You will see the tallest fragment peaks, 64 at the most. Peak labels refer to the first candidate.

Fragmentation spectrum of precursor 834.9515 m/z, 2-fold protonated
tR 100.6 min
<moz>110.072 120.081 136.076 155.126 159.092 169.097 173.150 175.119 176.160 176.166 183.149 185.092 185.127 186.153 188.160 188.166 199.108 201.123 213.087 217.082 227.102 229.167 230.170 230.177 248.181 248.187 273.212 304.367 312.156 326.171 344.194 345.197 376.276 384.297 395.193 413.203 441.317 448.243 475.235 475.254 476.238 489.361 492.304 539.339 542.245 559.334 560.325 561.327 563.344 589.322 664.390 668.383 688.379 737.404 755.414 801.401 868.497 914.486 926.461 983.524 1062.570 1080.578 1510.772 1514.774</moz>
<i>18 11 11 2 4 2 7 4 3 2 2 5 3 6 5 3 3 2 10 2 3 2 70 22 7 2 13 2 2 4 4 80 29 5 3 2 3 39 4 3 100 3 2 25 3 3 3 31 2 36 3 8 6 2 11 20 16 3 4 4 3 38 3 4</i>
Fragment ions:
476.238 → b2
345.197 → b1
230.170 → cleaved tag
448.243 → a2
1080.578 → y7
589.322 → b3
561.327 → a3
376.276 → y1
539.339 → y2
801.401 → b5
868.497 → y5
755.414 → y4
136.076 → imm Y
213.087 → internal PD
668.383 → y3
185.092 → internal PD-CO
983.524 → y6
326.171 → internal IPD
542.245 → internal PDLSE
1062.570 → y7-H2O
914.486 → b6
737.404 → y4-H2O
201.123 → internal LS
413.203 → internal PDLS
217.082 → internal SE
Best candidate: [+229.1629]-DMIPDLSEYK[+229.1629] (0.99)
Modifications: a TMT 6/10/11-plex tag on the N-terminus and a TMT 6/10/11-plex tag on K10
Molecular formula: C69[13C]8H123N13[15N]2O23S
Mass error: +2.3 ppm
Share of listed intensity explained: 75%
Bonds covered: 9 of 9
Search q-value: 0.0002
Organism: Homo sapiens
Neutral mass: 1667.888 Da
Residues the ladder does not order: none

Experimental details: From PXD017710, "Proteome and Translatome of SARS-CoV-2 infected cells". The material is from Homo sapiens. Methanol/chloroform precipitation, urea lysis, LysC/trypsin digestion, C18 SepPak desalting, TMT labelling, pooling, high-pH reversed-phase fractionation (8 fractions); Q Exactive HF. Sample details: run type: fraction series; material: cells; fraction: 4. The protease used was trypsin. Instrument: Q Exactive HF (fragmentation by HCD).